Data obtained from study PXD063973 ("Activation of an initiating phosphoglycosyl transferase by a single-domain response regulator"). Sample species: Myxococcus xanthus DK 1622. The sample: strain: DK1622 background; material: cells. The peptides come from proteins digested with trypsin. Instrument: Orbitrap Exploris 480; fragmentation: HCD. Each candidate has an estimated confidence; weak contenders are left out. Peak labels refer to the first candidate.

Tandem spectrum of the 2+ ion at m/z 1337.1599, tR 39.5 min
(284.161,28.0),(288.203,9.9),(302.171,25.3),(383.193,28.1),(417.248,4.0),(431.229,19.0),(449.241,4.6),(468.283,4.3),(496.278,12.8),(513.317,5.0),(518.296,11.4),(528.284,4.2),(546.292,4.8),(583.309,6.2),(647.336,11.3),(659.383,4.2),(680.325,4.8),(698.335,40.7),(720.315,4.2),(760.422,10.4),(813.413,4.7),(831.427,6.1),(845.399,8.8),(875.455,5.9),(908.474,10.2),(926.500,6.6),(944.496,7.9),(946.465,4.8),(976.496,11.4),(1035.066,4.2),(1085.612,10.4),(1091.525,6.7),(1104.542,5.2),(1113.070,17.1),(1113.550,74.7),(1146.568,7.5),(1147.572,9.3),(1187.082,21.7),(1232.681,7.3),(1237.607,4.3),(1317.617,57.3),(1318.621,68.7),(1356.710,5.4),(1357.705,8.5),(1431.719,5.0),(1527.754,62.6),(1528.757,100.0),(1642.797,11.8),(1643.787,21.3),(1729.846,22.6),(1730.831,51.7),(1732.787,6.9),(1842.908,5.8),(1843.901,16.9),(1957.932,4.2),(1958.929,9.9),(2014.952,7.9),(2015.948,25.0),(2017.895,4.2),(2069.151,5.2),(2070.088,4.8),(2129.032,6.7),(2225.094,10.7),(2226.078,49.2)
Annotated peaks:
- 288.203: y2
- 417.248: y3
- 518.296: y4
- 647.336: y5
- 760.422: y6
- 875.455: y7
- 976.496: y8
- 1091.525: y9
- 1317.617: y11
- 1527.754: y13
- 1642.797: y14
- 1729.846: y15
- 1842.908: y16
- 1957.932: y17
- 2014.952: y18
- 2225.094: y20
- 302.171: b3
- 449.241: b4
- 546.292: b5
- 659.383: b6
- 831.427: b8
- 944.496: b9
- 1146.568: b11
- 1356.710: b13
- 1104.542: y20-NH3++
- 284.161: b3-H2O
- 431.229: b4-H2O
- 528.284: b5-H2O
- 813.413: b8-H2O
- 926.500: b9-H2O
- 383.193: internal PLGD
- 496.278: internal PLGDI
- 583.309: internal PLGDIS
- 1147.572: b11 isotope
- 1318.621: y11 isotope
- 1357.705: b13 isotope
- 1528.757: y13 isotope
- 1643.787: y14 isotope
Putative peptide: SITFPLGDISDPLPEDTDIETELR (near certain, 99%)
Mods: none | Theoretical neutral mass: 2672.3069 Da | Mass error: -0.6 ppm | Matched intensity: 61% | Bonds covered: 18 of 23 | From protein: Lipoprotein (MXAN_6367, Q1CYN2) | Residues: 56-79 | Species: Myxococcus xanthus | Order not fixed by the main ion series: S1-T3, P12-L13, P14-E15, L23-R24